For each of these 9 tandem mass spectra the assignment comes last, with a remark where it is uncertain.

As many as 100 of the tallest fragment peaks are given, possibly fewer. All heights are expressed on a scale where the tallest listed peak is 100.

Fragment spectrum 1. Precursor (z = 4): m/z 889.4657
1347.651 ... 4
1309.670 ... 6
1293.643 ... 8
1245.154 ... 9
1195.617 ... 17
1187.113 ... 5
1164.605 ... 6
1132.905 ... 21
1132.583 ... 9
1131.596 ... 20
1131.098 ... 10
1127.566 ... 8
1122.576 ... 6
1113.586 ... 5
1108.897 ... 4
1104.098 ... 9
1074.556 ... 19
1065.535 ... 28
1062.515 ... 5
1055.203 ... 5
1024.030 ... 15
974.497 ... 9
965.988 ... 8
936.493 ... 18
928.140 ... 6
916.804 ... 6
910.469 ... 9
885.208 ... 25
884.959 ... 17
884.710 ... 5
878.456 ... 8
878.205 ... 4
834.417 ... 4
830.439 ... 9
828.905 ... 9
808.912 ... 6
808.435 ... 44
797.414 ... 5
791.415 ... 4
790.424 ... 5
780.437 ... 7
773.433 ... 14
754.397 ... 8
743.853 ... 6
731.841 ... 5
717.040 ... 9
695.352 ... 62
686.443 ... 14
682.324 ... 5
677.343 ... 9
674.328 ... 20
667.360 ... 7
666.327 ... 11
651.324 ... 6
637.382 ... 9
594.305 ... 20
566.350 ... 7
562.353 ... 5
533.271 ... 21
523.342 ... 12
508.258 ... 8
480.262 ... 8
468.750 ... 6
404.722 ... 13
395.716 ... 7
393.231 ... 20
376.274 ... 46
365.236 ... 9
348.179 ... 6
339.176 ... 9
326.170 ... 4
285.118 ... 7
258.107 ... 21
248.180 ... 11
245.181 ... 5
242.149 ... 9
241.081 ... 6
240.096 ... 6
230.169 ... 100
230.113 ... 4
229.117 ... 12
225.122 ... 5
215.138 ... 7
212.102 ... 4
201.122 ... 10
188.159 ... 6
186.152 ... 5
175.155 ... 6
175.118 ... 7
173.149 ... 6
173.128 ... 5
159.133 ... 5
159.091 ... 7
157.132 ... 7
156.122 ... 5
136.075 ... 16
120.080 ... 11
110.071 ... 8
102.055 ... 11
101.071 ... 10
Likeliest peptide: [+229.1629]-YSNTLQEVELTVQK[+229.1629]DREC[+57.0215]ESYFK[+229.1629] isolated at M+1
P(correct): 0.99
Not ruled out: nothing close
Matched intensity: 70% | Observed mass: 3553.834 Da (M+1 peak)
Fragment assignments:
101.071 → immonium Q
102.055 → immonium E
120.080 → immonium F
136.075 → immonium Y
173.128 → internal TV-CO
201.122 → internal TV
215.138 → internal TL
229.117 → internal EV
230.113 → internal QE-CO
230.169 → cleaved tag
240.096 → internal QE-H2O
242.149 → internal LQ
258.107 → internal QE
365.236 → a1
376.274 → y1
393.231 → b1
480.262 → b2
523.342 → y2
594.305 → b3
667.360 → a4
674.328 → y8++
677.343 → b4-H2O
695.352 → b4
731.841 → y9++
754.397 → y14+++
773.433 → y4
780.437 → a5
790.424 → b5-H2O
791.415 → b5-NH3
797.414 → y15+++
808.435 → b5
830.439 → y16+++
884.710 → p-H2O++++
884.959 → p-NH3++++
885.208 → p-NH3++++ isotope
910.469 → y10++
936.493 → b6
965.988 → y11-NH3++
974.497 → y11++
1024.030 → y12++
1062.515 → y6
1065.535 → b7
1074.556 → y13++
1104.098 → b15++
1122.576 → y14-NH3++
1131.098 → y14++
1131.596 → y14++ isotope
1164.605 → b8
1187.113 → y15-NH3++
1195.617 → y15++
1245.154 → y16++
1293.643 → b9
1309.670 → y17++
1347.651 → y8

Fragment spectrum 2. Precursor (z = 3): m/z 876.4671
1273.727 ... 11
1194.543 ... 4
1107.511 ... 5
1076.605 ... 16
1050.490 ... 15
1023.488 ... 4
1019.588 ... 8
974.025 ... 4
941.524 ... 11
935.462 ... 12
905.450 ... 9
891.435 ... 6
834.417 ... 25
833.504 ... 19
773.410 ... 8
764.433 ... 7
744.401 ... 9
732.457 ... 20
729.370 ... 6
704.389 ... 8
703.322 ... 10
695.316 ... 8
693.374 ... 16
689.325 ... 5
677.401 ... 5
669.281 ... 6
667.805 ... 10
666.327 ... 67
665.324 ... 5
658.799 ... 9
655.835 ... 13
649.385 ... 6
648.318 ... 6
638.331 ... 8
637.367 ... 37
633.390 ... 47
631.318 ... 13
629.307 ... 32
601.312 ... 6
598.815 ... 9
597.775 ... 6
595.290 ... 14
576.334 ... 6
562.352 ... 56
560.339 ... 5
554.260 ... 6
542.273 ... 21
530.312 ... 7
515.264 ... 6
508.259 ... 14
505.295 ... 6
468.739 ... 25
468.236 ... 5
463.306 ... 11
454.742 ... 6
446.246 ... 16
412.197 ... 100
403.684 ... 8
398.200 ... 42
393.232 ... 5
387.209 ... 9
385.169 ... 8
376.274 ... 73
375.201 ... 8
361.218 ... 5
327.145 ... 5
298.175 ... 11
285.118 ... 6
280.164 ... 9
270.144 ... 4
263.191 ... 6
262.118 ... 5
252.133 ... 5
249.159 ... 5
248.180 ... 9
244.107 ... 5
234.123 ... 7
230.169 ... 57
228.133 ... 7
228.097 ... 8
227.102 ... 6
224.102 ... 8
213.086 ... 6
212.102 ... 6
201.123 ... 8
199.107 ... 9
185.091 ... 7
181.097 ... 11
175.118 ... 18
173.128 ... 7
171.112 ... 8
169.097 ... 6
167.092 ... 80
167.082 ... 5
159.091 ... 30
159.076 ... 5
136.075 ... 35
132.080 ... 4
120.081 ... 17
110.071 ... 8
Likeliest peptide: [+229.1629]-GGSVYPDIC[+57.0215]TISLVAVSDVSK[+229.1629] isolated at M+2
P(correct): 0.35
Not ruled out: [+229.1629]-HSSWGSVGLGGSLEASRLSLNQR (confidence 0.05)
Observed mass: 2626.379 Da (M+2 peak)
Fragment assignments for the leading candidate:
136.075 → immonium Y
230.169 → cleaved tag
376.274 → y1
463.306 → y2
530.312 → b4
677.401 → y4
693.374 → b5
764.433 → y5
905.450 → b7

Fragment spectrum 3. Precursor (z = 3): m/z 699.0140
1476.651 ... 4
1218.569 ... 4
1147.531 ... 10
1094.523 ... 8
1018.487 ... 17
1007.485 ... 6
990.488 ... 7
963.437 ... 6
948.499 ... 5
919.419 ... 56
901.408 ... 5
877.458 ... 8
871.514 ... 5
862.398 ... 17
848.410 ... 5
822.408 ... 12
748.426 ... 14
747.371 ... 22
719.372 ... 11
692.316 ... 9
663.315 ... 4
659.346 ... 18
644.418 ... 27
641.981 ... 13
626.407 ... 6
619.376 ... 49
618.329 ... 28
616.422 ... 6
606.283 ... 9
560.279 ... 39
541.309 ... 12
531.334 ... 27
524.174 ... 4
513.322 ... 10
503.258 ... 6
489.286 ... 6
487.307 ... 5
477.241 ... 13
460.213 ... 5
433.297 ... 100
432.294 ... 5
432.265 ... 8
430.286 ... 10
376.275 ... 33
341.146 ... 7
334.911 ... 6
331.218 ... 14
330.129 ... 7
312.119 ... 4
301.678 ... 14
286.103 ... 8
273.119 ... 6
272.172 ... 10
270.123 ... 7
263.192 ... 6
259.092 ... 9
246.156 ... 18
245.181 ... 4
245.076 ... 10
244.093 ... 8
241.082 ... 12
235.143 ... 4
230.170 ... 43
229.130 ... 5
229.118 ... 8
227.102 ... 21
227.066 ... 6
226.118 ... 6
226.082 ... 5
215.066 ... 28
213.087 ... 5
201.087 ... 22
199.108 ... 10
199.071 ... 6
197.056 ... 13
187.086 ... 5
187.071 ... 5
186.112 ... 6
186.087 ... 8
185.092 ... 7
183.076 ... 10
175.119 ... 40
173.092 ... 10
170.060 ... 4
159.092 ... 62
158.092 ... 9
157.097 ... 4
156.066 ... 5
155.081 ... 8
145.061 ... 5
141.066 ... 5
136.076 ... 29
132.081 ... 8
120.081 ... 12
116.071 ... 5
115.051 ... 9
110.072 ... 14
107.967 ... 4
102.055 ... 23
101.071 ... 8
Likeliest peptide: [+229.1629]-TTGEEN[+0.9840]GVEAEEWGK[+229.1629]
P(correct): 0.99
Not ruled out: nothing close
Matched intensity: 42% | Observed mass: 2094.020 Da
Fragment assignments:
102.055 → immonium E
159.092 → immonium W
230.170 → cleaved tag
301.678 → y3-NH3++
312.119 → internal EAE-H2O
330.129 → internal EAE
331.218 → b1
376.275 → y1
432.265 → b2
433.297 → y2
489.286 → b3
618.329 → b4
619.376 → y3
719.372 → a5
747.371 → b5
862.398 → b6
877.458 → y5
901.408 → b7-H2O
919.419 → b7
948.499 → y6
990.488 → a8
1018.487 → b8
1147.531 → b9
1218.569 → b10
1476.651 → b12

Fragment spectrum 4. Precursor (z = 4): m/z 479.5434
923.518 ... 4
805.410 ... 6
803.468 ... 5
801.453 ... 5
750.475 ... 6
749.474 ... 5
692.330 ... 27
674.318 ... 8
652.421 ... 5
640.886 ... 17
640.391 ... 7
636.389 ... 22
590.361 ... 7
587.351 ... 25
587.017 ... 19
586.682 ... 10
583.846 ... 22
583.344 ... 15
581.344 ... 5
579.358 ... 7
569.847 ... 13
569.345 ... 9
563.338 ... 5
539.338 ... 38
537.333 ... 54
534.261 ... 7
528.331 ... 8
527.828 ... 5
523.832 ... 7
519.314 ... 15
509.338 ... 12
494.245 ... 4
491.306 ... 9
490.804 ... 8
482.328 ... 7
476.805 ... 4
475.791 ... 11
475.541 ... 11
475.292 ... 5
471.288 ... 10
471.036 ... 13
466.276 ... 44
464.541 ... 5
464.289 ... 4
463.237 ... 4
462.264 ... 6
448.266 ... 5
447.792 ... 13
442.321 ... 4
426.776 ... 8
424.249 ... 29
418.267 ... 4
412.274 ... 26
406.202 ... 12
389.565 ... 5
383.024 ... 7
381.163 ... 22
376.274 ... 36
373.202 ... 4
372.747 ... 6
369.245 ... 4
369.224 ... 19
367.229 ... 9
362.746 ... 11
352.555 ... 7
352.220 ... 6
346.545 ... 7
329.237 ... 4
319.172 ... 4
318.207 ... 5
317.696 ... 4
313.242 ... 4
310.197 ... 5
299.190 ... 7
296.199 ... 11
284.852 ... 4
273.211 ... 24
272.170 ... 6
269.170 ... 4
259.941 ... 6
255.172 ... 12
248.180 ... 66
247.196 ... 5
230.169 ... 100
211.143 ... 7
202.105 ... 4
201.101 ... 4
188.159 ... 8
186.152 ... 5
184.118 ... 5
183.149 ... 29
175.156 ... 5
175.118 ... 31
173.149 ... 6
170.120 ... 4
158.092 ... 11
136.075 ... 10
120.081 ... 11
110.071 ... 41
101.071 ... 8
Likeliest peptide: [+229.1629]-HK[+229.1629]QQGQPLYK[+229.1629] isolated at M+1
P(correct): 0.99
Not ruled out: nothing close
Matched intensity: 29% | Observed mass: 1914.144 Da (M+1 peak)
Fragment assignments:
101.071 → immonium Q
110.071 → immonium H
136.075 → immonium Y
184.118 → b1++
230.169 → cleaved tag
284.852 → b3+++
346.545 → b5+++
362.746 → b2++
367.229 → b1
376.274 → y1
426.776 → b3++
490.804 → b4++
491.306 → b4++ isotope
519.314 → b5++
539.338 → y2
583.344 → b6++
583.846 → b6++ isotope
652.421 → y3
749.474 → y4
750.475 → y4 isotope

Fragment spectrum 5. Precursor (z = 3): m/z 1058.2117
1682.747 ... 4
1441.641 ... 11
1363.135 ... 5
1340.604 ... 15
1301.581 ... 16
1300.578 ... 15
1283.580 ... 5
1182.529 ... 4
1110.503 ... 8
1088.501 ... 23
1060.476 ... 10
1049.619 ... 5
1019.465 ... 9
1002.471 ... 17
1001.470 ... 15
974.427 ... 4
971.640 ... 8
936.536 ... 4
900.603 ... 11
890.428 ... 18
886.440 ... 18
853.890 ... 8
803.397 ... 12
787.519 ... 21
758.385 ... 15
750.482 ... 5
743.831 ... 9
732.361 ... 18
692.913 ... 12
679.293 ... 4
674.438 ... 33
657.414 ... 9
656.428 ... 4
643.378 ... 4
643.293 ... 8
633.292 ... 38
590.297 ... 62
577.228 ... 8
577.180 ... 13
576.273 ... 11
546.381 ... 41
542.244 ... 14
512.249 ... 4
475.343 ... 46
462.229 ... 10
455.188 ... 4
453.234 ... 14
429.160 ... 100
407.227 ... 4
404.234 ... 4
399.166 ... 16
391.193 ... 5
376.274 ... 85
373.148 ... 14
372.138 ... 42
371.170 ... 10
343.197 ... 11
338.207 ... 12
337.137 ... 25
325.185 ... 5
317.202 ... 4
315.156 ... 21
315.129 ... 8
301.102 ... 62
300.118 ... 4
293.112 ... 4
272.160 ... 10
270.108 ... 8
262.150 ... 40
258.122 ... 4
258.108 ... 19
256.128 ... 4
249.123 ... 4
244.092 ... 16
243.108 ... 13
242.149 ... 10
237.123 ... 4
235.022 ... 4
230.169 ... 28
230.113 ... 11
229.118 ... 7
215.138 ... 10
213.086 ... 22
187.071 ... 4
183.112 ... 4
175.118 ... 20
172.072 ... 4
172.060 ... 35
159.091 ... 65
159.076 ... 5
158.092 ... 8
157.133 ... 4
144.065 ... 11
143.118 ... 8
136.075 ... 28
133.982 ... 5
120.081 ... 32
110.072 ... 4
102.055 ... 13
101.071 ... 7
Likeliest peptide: [+229.1629]-SSGEPAQDSPDWLIGEDWALLQAVK[+229.1629] isolated at M+2
P(correct): 0.99
Not ruled out: nothing close
Matched intensity: 39% | Observed mass: 3171.613 Da (M+2 peak)
Fragment assignments:
101.071 → immonium Q
102.055 → immonium E
159.091 → immonium W
230.169 → cleaved tag
300.118 → internal DSP
315.129 → internal AQD
317.202 → b1
373.148 → internal DWA
376.274 → y1
399.166 → internal PDW
404.234 → b2
475.343 → y2
512.249 → internal PDWL
546.381 → y3
590.297 → b4
656.428 → y4-H2O
657.414 → y4-NH3
674.438 → y4
758.385 → b6
787.519 → y5
886.440 → b7
900.603 → y6
971.640 → y7
1001.470 → b8
1002.471 → b8 isotope
1088.501 → b9
1300.578 → b11
1301.581 → b11 isotope

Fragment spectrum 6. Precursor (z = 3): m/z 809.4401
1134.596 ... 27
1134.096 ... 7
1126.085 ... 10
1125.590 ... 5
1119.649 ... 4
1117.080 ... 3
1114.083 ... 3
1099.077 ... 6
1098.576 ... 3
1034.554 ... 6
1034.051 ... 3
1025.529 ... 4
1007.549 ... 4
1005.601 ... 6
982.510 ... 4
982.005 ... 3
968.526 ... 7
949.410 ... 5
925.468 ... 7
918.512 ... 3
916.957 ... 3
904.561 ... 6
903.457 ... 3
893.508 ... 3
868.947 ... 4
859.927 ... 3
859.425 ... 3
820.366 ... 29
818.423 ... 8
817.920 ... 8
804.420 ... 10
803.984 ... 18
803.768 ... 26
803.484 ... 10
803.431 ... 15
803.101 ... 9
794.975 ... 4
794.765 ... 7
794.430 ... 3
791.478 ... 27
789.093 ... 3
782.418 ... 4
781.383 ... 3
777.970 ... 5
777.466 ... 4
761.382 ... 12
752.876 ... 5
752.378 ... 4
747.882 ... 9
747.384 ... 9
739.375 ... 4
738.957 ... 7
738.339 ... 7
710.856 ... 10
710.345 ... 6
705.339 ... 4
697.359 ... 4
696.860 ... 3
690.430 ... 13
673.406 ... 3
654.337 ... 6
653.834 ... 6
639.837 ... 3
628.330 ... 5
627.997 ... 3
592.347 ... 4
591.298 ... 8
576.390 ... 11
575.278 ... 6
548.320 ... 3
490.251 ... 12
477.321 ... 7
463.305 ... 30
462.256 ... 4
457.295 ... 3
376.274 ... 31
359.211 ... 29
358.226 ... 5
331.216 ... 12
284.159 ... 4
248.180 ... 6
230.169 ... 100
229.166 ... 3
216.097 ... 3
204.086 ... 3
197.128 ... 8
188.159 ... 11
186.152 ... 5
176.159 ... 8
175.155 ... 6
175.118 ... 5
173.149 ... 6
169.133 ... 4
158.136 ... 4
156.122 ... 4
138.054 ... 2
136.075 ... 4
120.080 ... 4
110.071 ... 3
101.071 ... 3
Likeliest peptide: [+229.1629]-EMTNDEK[+229.1629]NTITNLSK[+229.1629] isolated at M+1
P(correct): 0.99
Not ruled out: nothing close
Matched intensity: 63% | Observed mass: 2425.298 Da (M+1 peak)
Fragment assignments:
216.097 → internal TN
230.169 → cleaved tag
331.216 → a1
359.211 → b1
376.274 → y1
462.256 → a2
463.305 → y2
490.251 → b2
576.390 → y3
591.298 → b3
653.834 → b7++
654.337 → b7++ isotope
673.406 → y4-NH3
690.430 → y4
705.339 → b4
710.856 → b8++
738.957 → y9++
752.378 → b9-H2O++
752.876 → b9-H2O++ isotope
761.382 → b9++
791.478 → y5
803.101 → p-H2O+++
803.431 → p-NH3+++
803.484 → y10++
803.768 → p-NH3+++ isotope
803.984 → y10++ isotope
817.920 → b10++
818.423 → b10++ isotope
820.366 → b5
859.927 → b11-NH3++
904.561 → y6
916.957 → b12-NH3++
925.468 → b12++
949.410 → b6
982.005 → b13++
982.510 → b13++ isotope
1005.601 → y7
1025.529 → b14++
1034.051 → y14++
1034.554 → y14++ isotope
1119.649 → y8

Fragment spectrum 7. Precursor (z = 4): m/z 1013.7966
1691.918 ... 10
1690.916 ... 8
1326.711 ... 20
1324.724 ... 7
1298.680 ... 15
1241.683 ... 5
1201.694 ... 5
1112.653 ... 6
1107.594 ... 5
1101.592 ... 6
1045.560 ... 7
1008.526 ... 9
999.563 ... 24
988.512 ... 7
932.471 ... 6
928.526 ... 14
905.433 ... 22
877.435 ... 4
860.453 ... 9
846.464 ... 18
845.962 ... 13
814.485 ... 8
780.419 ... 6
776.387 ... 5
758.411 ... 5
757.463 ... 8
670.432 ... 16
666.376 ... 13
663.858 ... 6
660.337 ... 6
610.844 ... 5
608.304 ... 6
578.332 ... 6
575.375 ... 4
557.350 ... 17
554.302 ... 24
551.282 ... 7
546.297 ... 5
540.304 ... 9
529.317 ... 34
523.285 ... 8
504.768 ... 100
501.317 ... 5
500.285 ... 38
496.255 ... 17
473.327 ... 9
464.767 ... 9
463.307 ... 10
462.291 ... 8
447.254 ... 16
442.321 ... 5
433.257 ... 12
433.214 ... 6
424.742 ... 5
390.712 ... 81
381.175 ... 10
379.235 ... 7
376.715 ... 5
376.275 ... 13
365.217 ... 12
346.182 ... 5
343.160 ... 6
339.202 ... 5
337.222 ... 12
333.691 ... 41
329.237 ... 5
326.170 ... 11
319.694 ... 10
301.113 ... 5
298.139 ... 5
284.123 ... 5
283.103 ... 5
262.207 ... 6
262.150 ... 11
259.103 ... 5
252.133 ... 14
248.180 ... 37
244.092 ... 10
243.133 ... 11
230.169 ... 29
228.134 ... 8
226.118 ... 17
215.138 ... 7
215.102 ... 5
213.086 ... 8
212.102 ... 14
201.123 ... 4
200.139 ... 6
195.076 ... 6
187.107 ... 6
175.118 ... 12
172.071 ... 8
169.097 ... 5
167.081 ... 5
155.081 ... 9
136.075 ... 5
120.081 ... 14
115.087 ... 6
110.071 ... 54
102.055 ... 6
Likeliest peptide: [+229.1629]-VLDLSGNALETLPPGEGLGPAEPPGLPQLQSLNLSGNR isolated at M+2
P(correct): 0.99
Not ruled out: nothing close
Matched intensity: 23% | Observed mass: 4051.157 Da (M+2 peak)
Fragment assignments:
102.055 → immonium E
175.118 → y1
230.169 → cleaved tag
329.237 → b1
346.182 → y3
433.214 → y4
442.321 → b2
546.297 → y5
557.350 → b3
660.337 → y6
663.858 → y12++
670.432 → b4
757.463 → b5
814.485 → b6
845.962 → y16++
846.464 → y16++ isotope
860.453 → y8
928.526 → b7
988.512 → y9
999.563 → b8
1101.592 → y10
1112.653 → b9
1241.683 → b10
1324.724 → b11-H2O
1326.711 → y12
1690.916 → y16
1691.918 → y16 isotope

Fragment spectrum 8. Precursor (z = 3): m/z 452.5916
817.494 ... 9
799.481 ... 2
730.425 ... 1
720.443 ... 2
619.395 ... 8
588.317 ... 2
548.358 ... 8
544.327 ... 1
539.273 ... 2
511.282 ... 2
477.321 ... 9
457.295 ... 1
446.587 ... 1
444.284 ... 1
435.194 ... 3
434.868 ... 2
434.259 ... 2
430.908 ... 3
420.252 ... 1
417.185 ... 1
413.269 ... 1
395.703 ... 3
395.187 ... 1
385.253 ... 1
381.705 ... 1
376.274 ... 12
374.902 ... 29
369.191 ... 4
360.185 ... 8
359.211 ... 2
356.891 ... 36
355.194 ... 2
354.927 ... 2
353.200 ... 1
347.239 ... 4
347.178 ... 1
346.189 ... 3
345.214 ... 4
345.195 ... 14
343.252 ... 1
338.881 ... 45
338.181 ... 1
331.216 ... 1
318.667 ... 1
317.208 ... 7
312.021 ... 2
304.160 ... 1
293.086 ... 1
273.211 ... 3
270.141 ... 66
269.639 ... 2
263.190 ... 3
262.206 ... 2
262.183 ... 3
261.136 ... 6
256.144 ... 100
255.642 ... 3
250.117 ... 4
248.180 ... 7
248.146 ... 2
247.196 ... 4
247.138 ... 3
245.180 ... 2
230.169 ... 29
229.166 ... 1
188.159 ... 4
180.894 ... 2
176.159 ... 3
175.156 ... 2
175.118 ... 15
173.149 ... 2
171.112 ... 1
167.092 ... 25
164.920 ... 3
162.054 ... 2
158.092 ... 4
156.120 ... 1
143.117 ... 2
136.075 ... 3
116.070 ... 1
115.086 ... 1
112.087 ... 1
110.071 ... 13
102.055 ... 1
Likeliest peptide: [+229.1629]-DH[+57.0215]PTAATK[+229.1629]
P(correct): 0.75
Not ruled out: nothing close
Observed mass: 1354.753 Da
Fragment assignments:
110.071 → immonium H
230.169 → cleaved tag
261.136 → b2-H2O++
270.141 → b2++
318.667 → b3++
345.195 → b1
360.185 → b4-H2O++
369.191 → b4++
376.274 → y1
395.703 → b5-H2O++
446.587 → p-H2O+++
477.321 → y2
511.282 → a2
539.273 → b2
548.358 → y3
619.395 → y4
720.443 → y5
799.481 → y6-H2O
817.494 → y6

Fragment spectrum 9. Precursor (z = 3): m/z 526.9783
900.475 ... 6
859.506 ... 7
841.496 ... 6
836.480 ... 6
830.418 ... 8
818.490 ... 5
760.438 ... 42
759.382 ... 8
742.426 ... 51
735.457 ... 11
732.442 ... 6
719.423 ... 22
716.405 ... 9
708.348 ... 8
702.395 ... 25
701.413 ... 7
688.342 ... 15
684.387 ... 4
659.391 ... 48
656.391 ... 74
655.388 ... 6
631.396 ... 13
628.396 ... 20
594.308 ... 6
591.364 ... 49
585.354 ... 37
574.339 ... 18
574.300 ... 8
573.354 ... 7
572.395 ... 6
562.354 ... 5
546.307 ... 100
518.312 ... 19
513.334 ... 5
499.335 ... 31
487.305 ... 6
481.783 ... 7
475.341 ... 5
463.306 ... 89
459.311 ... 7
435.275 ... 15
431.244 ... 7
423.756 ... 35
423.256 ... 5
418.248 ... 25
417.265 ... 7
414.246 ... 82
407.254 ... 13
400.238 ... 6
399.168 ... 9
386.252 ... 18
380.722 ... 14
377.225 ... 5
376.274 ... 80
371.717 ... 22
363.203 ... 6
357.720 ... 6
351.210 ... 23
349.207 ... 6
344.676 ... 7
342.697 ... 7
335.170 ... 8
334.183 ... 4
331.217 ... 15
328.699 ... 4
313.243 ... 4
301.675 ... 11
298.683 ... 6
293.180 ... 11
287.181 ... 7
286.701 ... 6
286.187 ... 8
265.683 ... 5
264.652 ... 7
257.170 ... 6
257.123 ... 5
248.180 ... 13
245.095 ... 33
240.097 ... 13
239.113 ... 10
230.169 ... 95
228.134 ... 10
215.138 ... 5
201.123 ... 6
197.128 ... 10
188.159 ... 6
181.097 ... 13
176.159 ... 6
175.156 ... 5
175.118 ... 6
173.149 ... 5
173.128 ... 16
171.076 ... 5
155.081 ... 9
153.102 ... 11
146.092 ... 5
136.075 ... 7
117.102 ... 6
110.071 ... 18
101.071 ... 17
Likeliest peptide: [+229.1629]-TSQLTVQQSK[+229.1629] isolated at M+1
P(correct): 0.99
Not ruled out: nothing close
Matched intensity: 48% | Observed mass: 1577.913 Da (M+1 peak)
Fragment assignments:
101.071 → immonium Q
230.169 → cleaved tag
287.181 → y3-H2O++
331.217 → b1
351.210 → y4-H2O++
376.274 → y1
400.238 → b2-H2O
418.248 → b2
463.306 → y2
518.312 → a3
546.307 → b3
573.354 → y3-H2O
574.339 → y3-NH3
591.364 → y3
631.396 → a4
659.391 → b4
701.413 → y4-H2O
702.395 → y4-NH3
719.423 → y4
732.442 → a5
742.426 → b5-H2O
760.438 → b5
818.490 → y5
841.496 → b6-H2O
859.506 → b6

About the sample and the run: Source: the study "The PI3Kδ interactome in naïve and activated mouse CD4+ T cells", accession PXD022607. Organism: Mus musculus. Streptavidin pull-down of p110δ-AviTag or control from lysates; in-gel trypsin digestion; TMT10plex labelling; high-pH reversed-phase fractionation; nLC-MS/MS on Q Exactive Plus with HCD. Recorded for this sample: material: CD4+ T cell blasts; extract: streptavidin affinity purification; mixed: p110δ-AviTag vs control pull-down, unstimulated vs TCR-stimulated. Digested with trypsin. Tandem mass spectra were obtained on Q Exactive Plus by means of HCD fragmentation.